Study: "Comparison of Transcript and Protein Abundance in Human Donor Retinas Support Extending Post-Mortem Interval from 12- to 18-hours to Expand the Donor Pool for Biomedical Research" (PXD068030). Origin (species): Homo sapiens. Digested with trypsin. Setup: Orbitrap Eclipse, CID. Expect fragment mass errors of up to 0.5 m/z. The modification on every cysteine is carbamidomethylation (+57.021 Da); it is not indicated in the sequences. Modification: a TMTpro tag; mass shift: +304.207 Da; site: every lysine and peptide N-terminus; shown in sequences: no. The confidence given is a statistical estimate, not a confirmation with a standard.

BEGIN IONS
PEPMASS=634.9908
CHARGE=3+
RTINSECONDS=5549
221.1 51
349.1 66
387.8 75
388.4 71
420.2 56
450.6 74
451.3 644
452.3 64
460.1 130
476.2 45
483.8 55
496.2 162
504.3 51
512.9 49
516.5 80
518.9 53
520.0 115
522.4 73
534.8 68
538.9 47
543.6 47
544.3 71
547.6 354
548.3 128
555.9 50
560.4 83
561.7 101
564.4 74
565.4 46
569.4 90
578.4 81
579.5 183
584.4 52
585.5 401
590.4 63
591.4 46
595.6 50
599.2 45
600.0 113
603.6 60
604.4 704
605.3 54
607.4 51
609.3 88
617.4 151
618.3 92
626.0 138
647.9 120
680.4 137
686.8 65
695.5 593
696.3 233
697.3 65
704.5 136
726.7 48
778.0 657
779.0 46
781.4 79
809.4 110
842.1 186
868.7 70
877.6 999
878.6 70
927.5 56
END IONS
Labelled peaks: y2 +AM = 221.1, y3 +Q = 349.1, y4 +F = 496.2, y5 +L = 609.3, y6 +S = 696.3, y7 +I = 809.4, b1 +D = 420.2, b3 +PY = 680.4, b4 +T = 781.4, b7^2+ +GQQ = 547.6, b8^2+ +I = 604.4, b9^2+ +S = 647.9, b10^2+ +L = 704.5, b11^2+ +F = 778.0, b12^2+ +Q = 842.1, b13^2+ +A = 877.6, b10-H2O^2+ = 695.5, y6 13C = 697.3
Proposed peptides:
  DPYTGQQISLFQAM (0.90)
Modified residues: only the fixed ones | Molecular formula: C79[13C]7H132N18[15N]2O26S | Monoisotopic mass: 1901.9518 Da | Precursor error: -0.6 ppm | Matched intensity: 53% | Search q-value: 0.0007 | Measured neutral mass: 1901.951 Da | Cleavage: one end was not made by the enzyme | Order not shown by the fragments: P2-Y3, G5-Q7